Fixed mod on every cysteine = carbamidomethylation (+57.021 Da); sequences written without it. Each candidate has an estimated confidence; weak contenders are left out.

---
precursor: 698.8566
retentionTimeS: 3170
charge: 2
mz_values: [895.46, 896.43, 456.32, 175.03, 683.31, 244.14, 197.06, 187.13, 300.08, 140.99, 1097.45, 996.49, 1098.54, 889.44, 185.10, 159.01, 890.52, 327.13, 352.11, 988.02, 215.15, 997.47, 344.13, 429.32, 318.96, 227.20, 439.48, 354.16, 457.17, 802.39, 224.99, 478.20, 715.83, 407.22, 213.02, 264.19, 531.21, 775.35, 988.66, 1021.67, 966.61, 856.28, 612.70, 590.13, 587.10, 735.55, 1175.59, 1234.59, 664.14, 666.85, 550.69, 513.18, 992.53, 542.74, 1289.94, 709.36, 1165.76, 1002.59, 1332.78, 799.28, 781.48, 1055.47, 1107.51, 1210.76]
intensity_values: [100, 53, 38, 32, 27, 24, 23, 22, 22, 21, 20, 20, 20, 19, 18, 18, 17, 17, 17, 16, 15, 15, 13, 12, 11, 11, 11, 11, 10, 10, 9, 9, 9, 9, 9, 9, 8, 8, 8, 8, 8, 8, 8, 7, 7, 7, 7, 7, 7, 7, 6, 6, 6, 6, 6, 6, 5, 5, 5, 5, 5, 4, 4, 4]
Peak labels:
159.01  a(2)
175.03  y(1)
187.13  b(2)
300.08  b(3)
352.11  y(3)-NH3
456.32  y(4)
457.17  y(4) 13C
683.31  y(6)
781.48  y(7)-NH3
895.46  y(8)
896.43  y(8) 13C
996.49  y(9)
997.47  y(9) 13C
1097.45  y(10)
1107.51  b(11)-H2O
Ranking:
1) GEITTPDNISPPR (0.99)
Modified residues: none | Calculated mass: 1395.6994 Da | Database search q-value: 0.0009

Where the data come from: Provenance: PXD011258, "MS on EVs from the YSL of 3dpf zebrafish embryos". Sample origin: Danio rerio. Digest: trypsin. Spectra from LTQ Orbitrap, fragmentation method HCD. The fragment scans are low resolution (about ±0.5 m/z).